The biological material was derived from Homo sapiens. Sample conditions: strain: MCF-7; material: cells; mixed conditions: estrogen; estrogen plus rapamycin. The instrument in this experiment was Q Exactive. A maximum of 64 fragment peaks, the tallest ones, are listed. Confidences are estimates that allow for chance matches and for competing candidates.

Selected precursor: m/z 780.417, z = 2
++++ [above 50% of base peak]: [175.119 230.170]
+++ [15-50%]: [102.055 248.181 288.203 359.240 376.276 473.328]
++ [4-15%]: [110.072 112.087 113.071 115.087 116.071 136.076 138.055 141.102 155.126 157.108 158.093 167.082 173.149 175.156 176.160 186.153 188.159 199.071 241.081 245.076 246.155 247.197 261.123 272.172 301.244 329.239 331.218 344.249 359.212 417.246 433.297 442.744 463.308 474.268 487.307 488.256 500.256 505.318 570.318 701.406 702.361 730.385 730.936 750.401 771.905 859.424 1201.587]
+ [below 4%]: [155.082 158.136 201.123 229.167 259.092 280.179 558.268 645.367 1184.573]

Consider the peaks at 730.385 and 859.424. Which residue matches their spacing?
The match is glutamate (E): gap 129.039, residue mass 129.043.

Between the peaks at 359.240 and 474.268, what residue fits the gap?
For a gap of 115.028, the match is aspartate (D), with residue mass 115.027.

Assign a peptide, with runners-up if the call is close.
(tmt)-EELEEARDIAR (99%)

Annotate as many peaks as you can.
[(230.170, "cleaved tag"), (175.119, "y(1)"), (359.240, "y(3)"), (102.055, "Imm-E"), (158.093, "y(1)-NH3"), (112.087, "Imm-R-NH3"), (359.212, "b(1)"), (1201.587, "b(8)"), (771.905, "precursor-NH3^2"), (488.256, "b(2)"), (859.424, "b(5)"), (730.385, "b(4)"), (246.155, "y(2)"), (157.108, "y(1)-H2O"), (474.268, "y(4)"), (701.406, "y(6)"), (331.218, "a(1)"), (1184.573, "b(8)-NH3")]

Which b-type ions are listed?
b1, b2, b4, b5 and b8.

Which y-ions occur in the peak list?
y1, y2, y3, y4 and y6.

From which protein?
Eukaryotic translation initiation factor 4 gamma 1 (EIF4G1, Q04637), residues 882 to 892.

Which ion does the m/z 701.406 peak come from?
The m/z 701.406 peak is y(6), meaning the last 6 residues (ARDIAR), charge 1+.